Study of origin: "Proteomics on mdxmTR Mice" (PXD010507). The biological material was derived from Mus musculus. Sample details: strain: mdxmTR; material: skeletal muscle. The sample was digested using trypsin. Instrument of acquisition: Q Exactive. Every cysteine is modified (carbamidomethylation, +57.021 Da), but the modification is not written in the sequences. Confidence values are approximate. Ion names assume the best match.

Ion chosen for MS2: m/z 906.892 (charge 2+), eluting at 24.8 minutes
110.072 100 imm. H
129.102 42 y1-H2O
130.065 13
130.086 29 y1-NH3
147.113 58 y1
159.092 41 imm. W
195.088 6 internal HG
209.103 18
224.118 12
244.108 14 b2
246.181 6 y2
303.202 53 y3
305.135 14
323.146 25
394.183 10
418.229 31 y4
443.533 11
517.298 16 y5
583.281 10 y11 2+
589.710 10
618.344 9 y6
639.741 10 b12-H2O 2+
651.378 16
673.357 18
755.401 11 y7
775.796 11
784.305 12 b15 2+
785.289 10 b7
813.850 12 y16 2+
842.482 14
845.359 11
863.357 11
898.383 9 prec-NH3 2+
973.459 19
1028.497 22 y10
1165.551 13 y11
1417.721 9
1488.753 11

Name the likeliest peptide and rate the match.
WGSSDDHGSEHTVDGVK (confidence 99%)

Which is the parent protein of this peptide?
Carbonic anhydrase 3 (Ca3, P16015), residues 97 to 113.

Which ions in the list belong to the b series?
b2, b7 and b15.

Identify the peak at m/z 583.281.
The ion at m/z 583.281 is y11 2+, corresponding to the last 11 residues (HGSEHTVDGVK), charge 2+.